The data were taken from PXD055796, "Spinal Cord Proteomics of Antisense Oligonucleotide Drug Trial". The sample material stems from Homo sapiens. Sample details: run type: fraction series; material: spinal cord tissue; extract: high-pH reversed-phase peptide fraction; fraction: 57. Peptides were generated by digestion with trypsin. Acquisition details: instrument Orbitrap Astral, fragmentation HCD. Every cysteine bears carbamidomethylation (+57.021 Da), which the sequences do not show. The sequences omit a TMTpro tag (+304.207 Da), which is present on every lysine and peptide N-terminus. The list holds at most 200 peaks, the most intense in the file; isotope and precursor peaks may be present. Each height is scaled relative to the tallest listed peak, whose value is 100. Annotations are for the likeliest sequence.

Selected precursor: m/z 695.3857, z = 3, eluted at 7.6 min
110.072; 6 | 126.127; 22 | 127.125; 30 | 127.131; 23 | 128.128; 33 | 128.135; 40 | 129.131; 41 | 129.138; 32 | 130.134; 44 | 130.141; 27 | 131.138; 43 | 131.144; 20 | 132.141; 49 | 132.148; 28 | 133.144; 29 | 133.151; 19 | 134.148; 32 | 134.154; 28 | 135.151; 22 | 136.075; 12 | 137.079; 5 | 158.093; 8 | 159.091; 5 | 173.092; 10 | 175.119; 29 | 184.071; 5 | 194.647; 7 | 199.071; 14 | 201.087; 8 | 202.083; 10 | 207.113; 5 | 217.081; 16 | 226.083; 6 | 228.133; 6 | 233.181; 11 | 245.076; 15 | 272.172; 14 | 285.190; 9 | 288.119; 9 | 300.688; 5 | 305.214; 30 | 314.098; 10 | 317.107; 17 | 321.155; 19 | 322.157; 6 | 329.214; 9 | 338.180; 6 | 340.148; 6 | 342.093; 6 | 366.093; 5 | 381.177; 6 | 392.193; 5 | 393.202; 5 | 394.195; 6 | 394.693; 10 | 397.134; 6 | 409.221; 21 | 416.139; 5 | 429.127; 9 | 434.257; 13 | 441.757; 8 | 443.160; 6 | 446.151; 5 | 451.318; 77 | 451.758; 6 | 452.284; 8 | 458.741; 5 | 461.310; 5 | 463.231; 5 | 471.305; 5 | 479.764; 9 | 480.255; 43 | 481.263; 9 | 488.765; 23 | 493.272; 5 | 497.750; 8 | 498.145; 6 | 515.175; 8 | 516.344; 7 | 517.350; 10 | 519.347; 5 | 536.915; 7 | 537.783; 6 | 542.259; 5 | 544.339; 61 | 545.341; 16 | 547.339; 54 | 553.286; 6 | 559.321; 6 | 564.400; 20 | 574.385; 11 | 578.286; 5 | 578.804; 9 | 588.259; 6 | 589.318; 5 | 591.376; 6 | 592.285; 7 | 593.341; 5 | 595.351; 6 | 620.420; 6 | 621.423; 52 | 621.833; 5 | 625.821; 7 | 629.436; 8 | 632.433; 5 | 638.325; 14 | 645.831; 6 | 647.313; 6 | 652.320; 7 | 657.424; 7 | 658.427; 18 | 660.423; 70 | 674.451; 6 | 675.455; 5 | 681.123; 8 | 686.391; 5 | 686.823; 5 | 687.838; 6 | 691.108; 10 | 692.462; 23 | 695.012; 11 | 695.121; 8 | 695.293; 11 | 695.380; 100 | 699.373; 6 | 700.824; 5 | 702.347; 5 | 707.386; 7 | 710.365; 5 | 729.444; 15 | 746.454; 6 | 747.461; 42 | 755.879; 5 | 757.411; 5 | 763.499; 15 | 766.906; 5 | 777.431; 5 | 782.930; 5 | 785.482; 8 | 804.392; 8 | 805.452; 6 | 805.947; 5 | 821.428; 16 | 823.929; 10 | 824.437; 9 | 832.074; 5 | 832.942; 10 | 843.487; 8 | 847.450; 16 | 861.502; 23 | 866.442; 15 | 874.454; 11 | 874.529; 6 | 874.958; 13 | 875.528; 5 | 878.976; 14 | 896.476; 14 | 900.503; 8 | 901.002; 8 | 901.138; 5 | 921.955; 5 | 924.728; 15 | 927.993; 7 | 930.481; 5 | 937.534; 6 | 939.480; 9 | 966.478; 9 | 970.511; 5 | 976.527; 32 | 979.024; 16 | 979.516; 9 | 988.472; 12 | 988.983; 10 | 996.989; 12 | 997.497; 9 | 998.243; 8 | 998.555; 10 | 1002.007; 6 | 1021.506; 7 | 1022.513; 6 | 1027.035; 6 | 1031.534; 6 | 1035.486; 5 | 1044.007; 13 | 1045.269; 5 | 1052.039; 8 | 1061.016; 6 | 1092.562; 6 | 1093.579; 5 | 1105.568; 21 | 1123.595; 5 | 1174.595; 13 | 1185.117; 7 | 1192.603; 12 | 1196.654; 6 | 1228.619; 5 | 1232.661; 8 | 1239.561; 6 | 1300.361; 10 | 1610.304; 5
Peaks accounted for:
| m/z | ion |
|---|---|
| 451.318 | y1 |
| 564.400 | y2 |
| 621.423 | y3 |
| 692.462 | y4 |
| 763.499 | y5 |
| 434.257 | b1 |
| 547.339 | b2 |
| 660.423 | b3 |
| 747.461 | b4 |
| 861.502 | b5 |
| 976.527 | b6 |
| 1105.568 | b7 |
| 1192.603 | b8 |
| 674.451 | y4-H2O |
| 874.529 | y6-H2O |
| 729.444 | b4-H2O |
| 843.487 | b5-H2O |
| 1174.595 | b8-H2O |
| 519.347 | a2 |
| 632.433 | a3 |
| 695.380 | precursor 3+ |
| 288.119 | int SEA |
| 317.107 | int SND |
| 446.151 | int SNDE |
| 305.214 | tag ion |
| 126.127 | reporter ion |
| 127.125 | reporter ion |
| 127.131 | reporter ion |
| 128.128 | reporter ion |
| 128.135 | reporter ion |
| 129.131 | reporter ion |
| 129.138 | reporter ion |
| 130.134 | reporter ion |
| 130.141 | reporter ion |
| 131.138 | reporter ion |
| 131.144 | reporter ion |
| 132.141 | reporter ion |
| 132.148 | reporter ion |
| 133.144 | reporter ion |
| 133.151 | reporter ion |
| 134.148 | reporter ion |
| 134.154 | reporter ion |
| 135.151 | reporter ion |
| 675.455 | y4-H2O isotope |
| 875.528 | y6-H2O isotope |
Peptide: ELLSNDESEAAGLK
Confidence: confident, 99%
Modified residues: only the fixed ones; Molecular formula: C77[13C]14H152N18[15N]4O32; Taxon: Homo sapiens; Neutral mass: 2083.135 Da; Residues whose order the peaks leave open: none